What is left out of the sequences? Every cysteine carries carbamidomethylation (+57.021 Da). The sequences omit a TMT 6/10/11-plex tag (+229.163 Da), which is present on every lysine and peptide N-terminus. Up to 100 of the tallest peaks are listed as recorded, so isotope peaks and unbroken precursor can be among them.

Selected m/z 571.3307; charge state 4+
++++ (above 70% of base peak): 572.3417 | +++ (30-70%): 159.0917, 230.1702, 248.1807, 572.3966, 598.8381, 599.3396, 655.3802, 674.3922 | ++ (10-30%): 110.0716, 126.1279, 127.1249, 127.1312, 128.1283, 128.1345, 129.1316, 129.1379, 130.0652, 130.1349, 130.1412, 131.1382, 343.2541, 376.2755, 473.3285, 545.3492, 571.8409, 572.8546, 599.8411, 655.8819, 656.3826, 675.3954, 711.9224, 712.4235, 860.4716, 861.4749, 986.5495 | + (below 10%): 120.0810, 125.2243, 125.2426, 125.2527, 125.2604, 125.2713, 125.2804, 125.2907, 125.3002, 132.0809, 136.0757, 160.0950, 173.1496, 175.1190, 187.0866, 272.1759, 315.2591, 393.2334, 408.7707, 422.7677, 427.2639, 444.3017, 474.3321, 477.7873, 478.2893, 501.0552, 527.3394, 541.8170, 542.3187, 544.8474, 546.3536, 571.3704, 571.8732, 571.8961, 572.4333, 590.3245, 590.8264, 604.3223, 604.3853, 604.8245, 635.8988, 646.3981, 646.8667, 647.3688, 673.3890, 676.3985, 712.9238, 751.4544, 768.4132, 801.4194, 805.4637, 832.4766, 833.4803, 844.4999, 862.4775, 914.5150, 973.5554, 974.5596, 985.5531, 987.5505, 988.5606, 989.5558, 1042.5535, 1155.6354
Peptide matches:
- LTTEWLLNQTSHRPK: 0.99
Modified residues: only the fixed ones
Molecular formula: C97[13C]8H170N26[15N]2O28
Calculated mass: 2281.2948 Da
Intensity explained: 65%
Bonds covered: 12 of 14
Species: Gadus morhua
Observed mass: 2281.294 Da
Order not fixed by the main ion series: S11-R13
Peak assignments:
| m/z | ion |
|---|---|
| 376.2755 | y1 |
| 473.3285 | y2 |
| 427.2639 | y5²⁺ |
| 477.7873 | y6²⁺ |
| 541.8170 | y7²⁺ |
| 598.8381 | y8²⁺ |
| 655.3802 | y9²⁺ |
| 711.9224 | y10²⁺ |
| 343.2541 | b1 |
| 444.3017 | b2 |
| 545.3492 | b3 |
| 674.3922 | b4 |
| 860.4716 | b5 |
| 973.5554 | b6 |
| 590.3245 | y8-NH3²⁺ |
| 646.8667 | y9-NH3²⁺ |
| 527.3394 | b3-H2O |
| 315.2591 | a1 |
| 646.3981 | a4 |
| 832.4766 | a5 |
| 110.0716 | H immonium |
| 159.0917 | W immonium |
| 230.1702 | whole tag |
| 126.1279 | tag reporter |
| 127.1249 | tag reporter |
| 127.1312 | tag reporter |
| 128.1283 | tag reporter |
| 128.1345 | tag reporter |
| 129.1316 | tag reporter |
| 129.1379 | tag reporter |
| 130.1349 | tag reporter |
| 130.1412 | tag reporter |
| 131.1382 | tag reporter |
| 160.0950 | W immonium M+1 |
| 474.3321 | y2 M+1 |
| 478.2893 | y6²⁺ M+1 |
| 542.3187 | y7²⁺ M+1 |
| 546.3536 | b3 M+1 |
| 590.8264 | y8-NH3²⁺ M+1 |
| 599.3396 | y8²⁺ M+1 |
| 599.8411 | y8²⁺ M+2 |
| 647.3688 | y9-NH3²⁺ M+1 |
| 655.8819 | y9²⁺ M+1 |
| 656.3826 | y9²⁺ M+2 |
| 675.3954 | b4 M+1 |
| 676.3985 | b4 M+2 |
| 712.4235 | y10²⁺ M+1 |
| 712.9238 | y10²⁺ M+2 |
| 833.4803 | a5 M+1 |
| 861.4749 | b5 M+1 |
| 862.4775 | b5 M+2 |
| 974.5596 | b6 M+1 |

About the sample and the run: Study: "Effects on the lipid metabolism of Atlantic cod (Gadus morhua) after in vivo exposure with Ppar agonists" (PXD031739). Sample species: Gadus morhua. The sample: material: liver. Digestion enzyme: trypsin. Acquisition details: instrument Q Exactive, fragmentation HCD.